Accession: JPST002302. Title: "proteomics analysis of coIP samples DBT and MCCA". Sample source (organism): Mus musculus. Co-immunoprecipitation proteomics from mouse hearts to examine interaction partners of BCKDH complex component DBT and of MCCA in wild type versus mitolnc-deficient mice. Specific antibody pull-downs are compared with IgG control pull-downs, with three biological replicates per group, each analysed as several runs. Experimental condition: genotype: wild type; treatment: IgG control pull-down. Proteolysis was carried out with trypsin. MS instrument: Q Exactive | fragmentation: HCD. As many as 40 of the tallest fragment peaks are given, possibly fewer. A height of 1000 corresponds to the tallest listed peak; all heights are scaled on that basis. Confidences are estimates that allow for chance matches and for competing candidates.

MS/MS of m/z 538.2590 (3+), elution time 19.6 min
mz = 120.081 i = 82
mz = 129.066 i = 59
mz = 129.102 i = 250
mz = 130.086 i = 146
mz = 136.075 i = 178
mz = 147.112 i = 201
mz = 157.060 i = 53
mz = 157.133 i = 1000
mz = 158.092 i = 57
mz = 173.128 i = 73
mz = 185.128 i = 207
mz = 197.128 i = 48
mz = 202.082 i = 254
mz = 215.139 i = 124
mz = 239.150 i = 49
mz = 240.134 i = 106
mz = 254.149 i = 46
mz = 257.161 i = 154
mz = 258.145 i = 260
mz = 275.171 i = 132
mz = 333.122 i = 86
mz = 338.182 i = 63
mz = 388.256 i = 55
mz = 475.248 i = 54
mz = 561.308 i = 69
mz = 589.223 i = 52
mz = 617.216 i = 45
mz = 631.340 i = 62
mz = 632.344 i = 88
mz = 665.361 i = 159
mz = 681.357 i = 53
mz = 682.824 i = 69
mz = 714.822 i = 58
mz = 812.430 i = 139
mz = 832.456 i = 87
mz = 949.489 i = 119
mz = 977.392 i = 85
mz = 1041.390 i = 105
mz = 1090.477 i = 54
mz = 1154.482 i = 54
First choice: ALSNMM[Oxidation]HFGGYIQK [low, 55%] / ALSNM[Oxidation]MHFGGYIQK [low, 45%]
Localization is not certain.
Protein: Troponin T, cardiac muscle (Tnnt2, P50752); Taxon: Mus musculus; Observed mass: 1611.755 Da
Assigned peaks (first sequence): 120.081 [imm(F)], 129.102 [y1-H2O], 130.086 [y1-NH3], 136.075 [imm(Y)], 147.112 [y1], 157.133 [a2], 185.128 [b2], 202.082 [SN internal], 254.149 [b3-H2O], 257.161 [y2-H2O], 258.145 [y2-NH3], 275.171 [y2], 333.122 [SNM internal], 388.256 [y3], 475.248 [y8 2+], 665.361 [y6], 682.824 [y12-CH4SO 2+], 714.822 [y12 2+], 812.430 [y7], 949.489 [y8]